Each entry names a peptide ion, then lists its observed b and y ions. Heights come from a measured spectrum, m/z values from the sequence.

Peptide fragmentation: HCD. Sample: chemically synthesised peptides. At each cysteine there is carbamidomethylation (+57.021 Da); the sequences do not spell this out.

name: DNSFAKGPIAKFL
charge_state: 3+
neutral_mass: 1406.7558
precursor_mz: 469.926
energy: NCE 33
> 132.102 30 y1
> 230.077 97 b2
> 239.655 1 y4(2+)
> 279.170 100 y2
> 317.109 14 b3
> 344.723 32 y6(2+)
> 373.234 6 y7(2+)
> 407.265 51 y3
> 437.281 34 y8(2+)
> 472.800 73 y9(2+)
> 478.302 75 y4
> 535.215 1 b5
> 546.334 27 y10(2+)
> 589.850 35 y11(2+)
> 591.386 20 y5
> 688.439 15 y6
> 720.331 5 b7
> 745.461 37 y7
> 873.556 7 y8
> 944.593 7 y9

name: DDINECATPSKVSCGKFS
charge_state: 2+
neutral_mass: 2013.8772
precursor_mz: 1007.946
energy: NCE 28
> 231.061 9 b2
> 253.118 6 y2
> 344.145 17 b3
> 381.213 13 y3
> 438.235 17 y4
> 458.188 15 b4
> 587.231 36 b5
> 598.265 17 y5
> 685.297 40 y6
> 714.834 10 y13(2+)
> 747.261 12 b6
> 779.355 14 y14(2+)
> 784.366 17 y7
> 818.299 13 b7
> 836.377 43 y15(2+)
> 881.890 17 b16(2+)
> 892.919 42 y16(2+)
> 912.461 10 y8
> 919.346 30 b8
> 950.432 13 y17(2+)
> 955.425 83 b17(2+)
> 1096.546 100 y10
> 1197.593 27 y11
> 1268.630 16 y12
> 1330.594 19 b12
> 1417.626 4 b13
> 1428.661 12 y13

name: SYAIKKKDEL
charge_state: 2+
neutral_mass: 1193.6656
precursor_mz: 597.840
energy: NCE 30
> 251.103 66 b2
> 322.140 98 b3
> 380.732 15 y6(2+)
> 437.274 19 y7(2+)
> 472.792 100 y8(2+)
> 504.266 19 y4
> 532.293 78 b9(2+)
> 554.324 21 y9(2+)
> 632.361 50 y5
> 760.456 69 y6
> 873.540 36 y7
> 934.536 15 b8
> 944.578 47 y8

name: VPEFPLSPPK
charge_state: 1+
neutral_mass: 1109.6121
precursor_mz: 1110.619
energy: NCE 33
> 147.113 3 y1
> 197.128 4 b2
> 244.166 16 y2
> 326.171 12 b3
> 341.218 100 y3
> 428.250 19 y4
> 473.239 25 b4
> 570.292 4 b5
> 638.387 41 y6
> 683.376 10 b6
> 770.408 21 b7
> 785.456 12 y7
> 867.461 2 b8
> 914.498 2 y8
> 1011.551 7 y9

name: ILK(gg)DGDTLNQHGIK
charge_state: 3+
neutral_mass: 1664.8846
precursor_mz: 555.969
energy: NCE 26
> 147.113 9 y1
> 227.175 17 b2
> 260.197 2 y2
> 317.218 7 y3
> 348.693 3 y6(2+)
> 405.235 4 y7(2+)
> 429.222 7 b7(2+)
> 454.277 6 y4
> 455.759 15 y8(2+)
> 469.313 9 b3
> 541.783 9 y10(2+)
> 582.336 4 y5
> 584.340 2 b4
> 599.297 28 y11(2+)
> 696.379 26 y6
> 703.855 5 b12(2+)
> 720.365 100 y12(2+)
> 756.389 6 b6
> 760.397 6 b13(2+)
> 776.908 58 y13(2+)
> 857.436 13 b7
> 910.510 4 y8
> 1082.559 5 y10
> 1197.586 4 y11

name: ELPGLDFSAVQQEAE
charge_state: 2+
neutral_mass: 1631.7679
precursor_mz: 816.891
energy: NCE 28
> 148.060 74 y1
> 219.098 100 y2
> 243.134 25 b2
> 340.187 2 b3
> 348.140 19 y3
> 397.208 9 b4
> 476.199 37 y4
> 510.292 21 b5
> 604.257 41 y5
> 625.319 7 b6
> 703.326 13 y6
> 772.388 26 b7
> 774.363 6 y7
> 859.420 14 b8
> 861.395 9 y8
> 930.457 36 b9
> 1008.463 5 y9
> 1029.525 57 b10
> 1157.584 24 b11
> 1285.642 15 b12
> 1390.649 6 y13
> 1414.685 10 b13
> 1485.722 2 b14

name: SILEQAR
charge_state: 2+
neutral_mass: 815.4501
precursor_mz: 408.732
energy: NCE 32
> 175.119 10 y1
> 201.123 18 b2
> 246.156 3 y2
> 308.674 1 y5(2+)
> 374.215 20 y3
> 503.257 31 y4
> 616.341 100 y5

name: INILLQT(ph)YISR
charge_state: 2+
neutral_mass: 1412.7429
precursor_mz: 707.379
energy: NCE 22
> 175.119 10 y1
> 228.134 77 b2
> 262.151 42 y2
> 341.218 86 b3
> 375.235 16 y3
> 454.302 57 b4
> 480.731 2 y7(2+)
> 537.273 7 y8(2+)
> 538.298 14 y4
> 567.386 30 b5
> 593.815 42 y9(2+)
> 650.837 15 y10(2+)
> 695.445 15 b6
> 719.312 24 y5
> 847.371 53 y6
> 876.459 2 b7
> 960.455 100 y7
> 1039.522 6 b8
> 1073.539 84 y8
> 1152.606 15 b9
> 1186.623 28 y9
> 1239.638 2 b10
> 1300.666 3 y10

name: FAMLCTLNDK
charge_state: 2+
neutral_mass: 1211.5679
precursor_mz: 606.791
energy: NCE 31
> 147.113 4 y1
> 219.113 85 b2
> 262.140 9 y2
> 350.153 30 b3
> 375.676 4 y6(2+)
> 376.183 28 y3
> 432.218 5 y7(2+)
> 463.237 3 b4
> 489.267 13 y4
> 497.738 8 y8(2+)
> 590.314 31 y5
> 750.345 100 y6
> 863.429 78 y7
> 994.470 72 y8
> 1065.507 24 y9

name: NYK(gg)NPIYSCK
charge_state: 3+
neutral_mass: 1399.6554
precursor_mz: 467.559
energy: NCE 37
> 147.113 29 y1
> 278.114 6 b2
> 279.123 1 y4(2+)
> 307.143 69 y2
> 384.191 4 y6(2+)
> 394.175 58 y3
> 520.251 17 b3
> 557.239 100 y4
> 634.294 14 b4
> 670.323 10 y5
> 731.347 3 b5
> 767.376 13 y6

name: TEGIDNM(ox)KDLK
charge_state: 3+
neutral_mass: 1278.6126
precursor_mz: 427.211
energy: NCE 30
> 147.113 46 y1
> 231.098 42 b2
> 260.197 100 y2
> 288.119 7 b3
> 325.681 1 y5(2+)
> 375.224 11 y3
> 382.702 6 y6(2+)
> 440.216 22 y7(2+)
> 496.758 9 y8(2+)
> 503.319 10 y4
> 525.268 42 y9(2+)
> 589.790 6 y10(2+)
> 650.354 7 y5
> 764.397 11 y6
> 879.424 38 y7

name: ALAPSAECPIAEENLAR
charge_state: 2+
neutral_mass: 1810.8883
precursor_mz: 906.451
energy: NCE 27
> 175.119 2 y1
> 185.128 12 b2
> 246.156 2 y2
> 256.166 6 b3
> 440.250 1 b5
> 473.283 2 y4
> 511.287 2 b6
> 586.790 3 y10(2+)
> 602.326 4 y5
> 640.330 3 b7
> 731.368 5 y6
> 778.872 100 y14(2+)
> 800.361 3 b8
> 802.405 8 y7
> 814.391 27 y15(2+)
> 915.489 2 y8
> 1012.542 25 y9
> 1172.573 14 y10
> 1301.615 8 y11
> 1372.653 4 y12
> 1459.685 3 y13
> 1556.737 7 y14